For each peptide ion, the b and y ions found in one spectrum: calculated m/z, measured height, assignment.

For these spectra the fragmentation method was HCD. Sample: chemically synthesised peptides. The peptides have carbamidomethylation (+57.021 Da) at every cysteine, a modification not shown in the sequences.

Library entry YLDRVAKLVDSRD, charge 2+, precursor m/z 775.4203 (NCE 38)
277.155 <0.05> (b2)
377.178 <1.00> (y3)
452.248 <0.03> (y8^2+)
480.287 <0.03> (b8^2+)
492.205 <0.04> (y4)
548.283 <0.08> (b4)
579.833 <0.18> (y10^2+)
591.273 <0.04> (y5)
647.351 <0.03> (b5)
704.357 <0.05> (y6)
708.902 <0.08> (b12^2+)
832.452 <0.04> (y7)
846.483 <0.05> (b7)
903.489 <0.12> (y8)
959.567 <0.05> (b8)
1002.558 <0.07> (y9)
1058.636 <0.04> (b9)
1173.663 <0.51> (b10)

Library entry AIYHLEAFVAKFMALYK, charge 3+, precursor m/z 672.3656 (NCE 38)
147.113 <0.93> (y1)
185.128 <1.00> (b2)
310.176 <0.74> (y2)
423.260 <0.20> (y3)
450.754 <0.08> (y7^2+)
485.251 <0.53> (b4)
494.297 <0.33> (y4)
522.779 <0.05> (b9^2+)
598.335 <0.37> (b5)
625.338 <0.30> (y5)
644.860 <0.06> (y11^2+)
709.381 <0.06> (y12^2+)
727.377 <0.50> (b6)
765.923 <0.07> (y13^2+)
772.406 <0.71> (y6)
798.414 <0.85> (b7)
900.501 <0.36> (y7)
945.483 <0.55> (b8)
971.538 <0.35> (y8)
972.526 <0.25> (y16^2+)
1070.607 <0.10> (y9)
1115.588 <0.27> (b10)
1288.712 <0.07> (y11)

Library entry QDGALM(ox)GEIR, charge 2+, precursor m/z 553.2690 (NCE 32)
175.119 <0.36> (y1)
244.093 <0.24> (b2)
288.203 <0.60> (y2)
301.114 <0.10> (b3)
311.155 <0.02> (y5^2+)
367.697 <0.19> (y6^2+)
372.151 <0.10> (b4)
417.246 <0.02> (y3)
474.267 <1.00> (y4)
621.302 <1.00> (y5)
734.387 <0.55> (y6)
805.424 <0.11> (y7)
862.445 <0.44> (y8)
977.472 <0.25> (y9)

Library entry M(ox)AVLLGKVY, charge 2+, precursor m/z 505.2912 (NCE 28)
182.081 <0.31> (y1)
219.080 <0.69> (b2)
281.150 <0.18> (y2)
318.148 <1.00> (b3)
346.721 <0.01> (y6^2+)
365.220 <0.06> (b7^2+)
396.255 <0.01> (y7^2+)
409.245 <0.07> (y3)
414.754 <0.07> (b8^2+)
431.232 <0.23> (b4)
466.266 <0.45> (y4)
544.316 <0.13> (b5)
579.350 <0.42> (y5)
601.338 <0.07> (b6)
692.434 <0.80> (y6)
729.433 <0.13> (b7)
791.503 <0.39> (y7)
828.501 <0.19> (b8)
862.540 <0.09> (y8)

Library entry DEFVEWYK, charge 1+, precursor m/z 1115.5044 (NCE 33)
147.113 <0.15> (y1)
245.077 <0.59> (b2)
310.176 <0.37> (y2)
392.145 <1.00> (b3)
491.214 <0.48> (b4)
496.255 <0.50> (y3)
620.256 <0.40> (b5)
625.298 <0.32> (y4)
724.366 <0.12> (y5)
806.336 <0.13> (b6)
871.435 <0.05> (y6)
969.399 <0.03> (b7)

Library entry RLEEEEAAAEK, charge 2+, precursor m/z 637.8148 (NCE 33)
147.113 <0.83> (y1)
270.192 <0.02> (b2)
276.155 <0.47> (y2)
347.193 <0.38> (y3)
393.685 <0.09> (b6^2+)
399.235 <0.10> (b3)
418.230 <0.18> (y4)
429.204 <0.47> (b7^2+)
464.722 <0.24> (b8^2+)
489.267 <0.19> (y5)
528.278 <0.08> (b4)
618.309 <0.08> (y6)
657.320 <0.14> (b5)
747.352 <0.06> (y7)
786.363 <0.53> (b6)
857.400 <1.00> (b7)
876.395 <0.05> (y8)
928.437 <0.81> (b8)
999.474 <0.91> (b9)
1118.521 <0.04> (y10)
1128.517 <0.74> (b10)

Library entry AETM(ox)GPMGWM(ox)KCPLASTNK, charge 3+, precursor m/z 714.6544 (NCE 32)
147.113 <0.23> (y1)
201.087 <0.74> (b2)
261.156 <0.22> (y2)
302.135 <0.29> (b3)
362.203 <0.20> (y3)
365.708 <0.19> (y7^2+)
449.235 <0.36> (y4)
520.273 <0.40> (y5)
583.289 <0.21> (y10^2+)
633.357 <0.16> (y6)
676.328 <0.05> (y11^2+)
704.839 <0.16> (y12^2+)
730.409 <1.00> (y7)
818.886 <0.27> (y14^2+)
847.397 <0.87> (y15^2+)
890.440 <0.42> (y8)
920.914 <0.13> (y16^2+)
971.438 <0.27> (y17^2+)
1018.535 <0.19> (y9)

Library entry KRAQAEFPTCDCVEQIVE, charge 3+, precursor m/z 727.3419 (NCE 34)
148.060 <1.00> (y1)
247.129 <0.76> (y2)
285.203 <0.02> (b2)
342.693 <0.01> (b6^2+)
360.213 <0.01> (y3)
416.227 <0.07> (b7^2+)
464.754 <0.02> (b8^2+)
484.299 <0.07> (b4)
515.277 <0.07> (b9^2+)
555.336 <0.04> (b5)
595.293 <0.06> (b10^2+)
652.806 <0.21> (b11^2+)
684.379 <0.19> (b6)
732.822 <0.37> (b12^2+)
782.356 <0.40> (b13^2+)
831.447 <0.32> (b7)
846.877 <0.37> (b14^2+)
910.906 <0.50> (b15^2+)
967.448 <0.13> (b16^2+)
1304.605 <0.03> (b11)

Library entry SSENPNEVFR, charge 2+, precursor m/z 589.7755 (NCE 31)
175.071 <0.10> (b2)
175.119 <0.06> (y1)
304.114 <0.06> (b3)
322.187 <0.10> (y2)
381.201 <0.23> (y6^2+)
418.157 <0.05> (b4)
421.256 <0.09> (y3)
438.222 <0.03> (y7^2+)
550.298 <0.07> (y4)
664.341 <0.09> (y5)
761.394 <1.00> (y6)
875.437 <0.29> (y7)
1004.480 <0.10> (y8)

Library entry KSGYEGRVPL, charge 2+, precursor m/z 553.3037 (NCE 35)
132.102 <0.02> (y1)
216.134 <0.07> (b2)
229.155 <0.22> (y2)
273.156 <0.01> (b3)
328.223 <0.02> (y3)
389.696 <0.03> (b7^2+)
417.229 <0.01> (y7^2+)
436.219 <0.01> (b4)
439.230 <0.02> (b8^2+)
487.756 <0.03> (b9^2+)
541.346 <0.18> (y5)
565.262 <0.02> (b5)
670.388 <0.16> (y6)
778.384 <0.04> (b7)
833.452 <0.08> (y7)
877.453 <0.04> (b8)
890.473 <0.46> (y8)
977.505 <1.00> (y9)

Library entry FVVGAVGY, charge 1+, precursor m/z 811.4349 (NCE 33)
182.081 <0.10> (y1)
239.103 <0.25> (y2)
247.144 <0.79> (b2)
338.171 <0.25> (y3)
346.213 <0.15> (b3)
403.234 <0.34> (b4)
474.271 <1.00> (b5)
573.340 <0.06> (b6)

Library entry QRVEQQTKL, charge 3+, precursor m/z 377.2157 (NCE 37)
132.102 <0.23> (y1)
143.087 <0.03> (b2^2+)
260.197 <0.55> (y2)
285.167 <0.52> (b2)
361.245 <0.23> (y3)
384.235 <0.19> (b3)
513.278 <1.00> (b4)
641.337 <0.26> (b5)

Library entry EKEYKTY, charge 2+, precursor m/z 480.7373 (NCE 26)
182.081 <0.90> (y1)
283.129 <0.63> (y2)
387.187 <0.19> (b3)
390.200 <0.11> (b6^2+)
411.224 <0.37> (y3)
416.216 <0.50> (y6^2+)
574.287 <0.39> (y4)
678.346 <0.23> (b5)
703.330 <1.00> (y5)
779.393 <0.22> (b6)

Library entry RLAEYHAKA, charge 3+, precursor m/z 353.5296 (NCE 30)
213.627 <0.25> (y4^2+)
218.150 <0.24> (y2)
270.192 <0.34> (b2)
289.187 <0.20> (y3)
295.158 <0.10> (y5^2+)
341.230 <0.58> (b3)
385.701 <0.36> (b6^2+)
421.219 <0.12> (b7^2+)
426.246 <0.27> (y4)
470.272 <1.00> (b4)
485.267 <0.06> (b8^2+)
589.309 <0.05> (y5)
633.336 <0.54> (b5)
718.352 <0.02> (y6)
770.394 <0.06> (b6)
841.432 <0.03> (b7)